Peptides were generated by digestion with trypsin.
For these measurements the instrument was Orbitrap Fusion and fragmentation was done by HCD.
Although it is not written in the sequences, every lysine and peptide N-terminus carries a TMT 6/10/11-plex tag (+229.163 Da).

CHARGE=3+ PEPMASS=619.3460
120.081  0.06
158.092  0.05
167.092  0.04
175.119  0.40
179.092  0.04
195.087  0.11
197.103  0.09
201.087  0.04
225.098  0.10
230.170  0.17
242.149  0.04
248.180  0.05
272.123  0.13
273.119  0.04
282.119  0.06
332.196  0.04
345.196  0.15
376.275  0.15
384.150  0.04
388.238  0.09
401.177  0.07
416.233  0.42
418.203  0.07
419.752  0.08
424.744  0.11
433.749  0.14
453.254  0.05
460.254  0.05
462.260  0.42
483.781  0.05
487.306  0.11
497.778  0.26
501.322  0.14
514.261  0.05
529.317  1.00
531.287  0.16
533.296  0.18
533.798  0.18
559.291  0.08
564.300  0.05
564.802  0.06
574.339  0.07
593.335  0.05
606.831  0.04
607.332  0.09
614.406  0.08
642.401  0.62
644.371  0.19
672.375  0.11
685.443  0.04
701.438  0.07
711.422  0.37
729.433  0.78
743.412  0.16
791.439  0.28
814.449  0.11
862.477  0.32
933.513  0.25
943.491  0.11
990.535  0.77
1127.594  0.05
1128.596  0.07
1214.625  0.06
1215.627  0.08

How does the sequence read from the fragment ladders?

The neutral mass of the precursor (m/z 619.3460, 3+) is 1855.016 Da.

y series | from C-terminus | start H2O + H+ (19.018):
y1 175.119: +156.101 = R
y3 418.203: +243.084 = a mass that would fit D + Q, or E + N, or G + W
y4 531.287: +113.084 = L/I
y5 644.371: +113.084 = L/I
y6 791.439: +147.068 = F
y7 862.477: +71.038 = A
y8 933.513: +71.036 = A
y9 990.535: +57.022 = G
y10 1127.594: +137.059 = H
y11 1214.625: +87.031 = S
From the final y ion to the full peptide (MH+): 641.40 = an unassigned stretch

b series read N-terminus first; origin at a proton (1.007):
b1 345.196: +344.189 = D with the terminal +229.16
b2 416.233: +71.037 = A
b3 529.317: +113.084 = L/I
b4 642.401: +113.084 = L/I
b5 729.433: +87.032 = S

Result: DALLSHGAAFLL{243.084}R, incomplete where a mass is shown. L stands for leucine or isoleucine, which have the same mass.

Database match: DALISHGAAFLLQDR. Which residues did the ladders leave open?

The gap of 243.084 is QD, calculated 243.086.
Its calculated mass is 1855.015 Da, and the precursor gives 1855.016.

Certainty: very high, 99%
Peak identities: 120.081 [Imm-F], 158.092 [y1-NH3+], 167.092 [HG-CO internal], 175.119 [y1+], 195.087 [HG internal], 197.103 [SH-CO internal], 225.098 [SH internal], 230.170 [tag ion], 242.149 [LQ internal], 273.119 [y2-NH3+], 282.119 [SHG internal], 332.196 [AFL internal], 345.196 [b1+], 388.238 [a2+], 401.177 [y3-NH3+], 416.233 [b2+], 418.203 [y3+], 424.744 [b6-H2O++], 433.749 [b6++], 453.254 [b7-H2O++], 462.260 [b7++], 497.778 [b8++], 501.322 [a3+], 514.261 [y4-NH3+], 529.317 [b3+], 531.287 [y4+], 533.296 [b9++], 533.798 [b9++ 13C], 564.300 [y10++], 564.802 [y10++ 13C], 606.831 [b10++], 614.406 [a4+], 642.401 [b4+], 644.371 [y5+], 701.438 [a5+], 711.422 [b5-H2O+], 729.433 [b5+], 791.439 [y6+], 862.477 [y7+], 933.513 [y8+], 990.535 [y9+], 1127.594 [y10+], 1128.596 [y10+ 13C], 1214.625 [y11+], 1215.627 [y11+ 13C]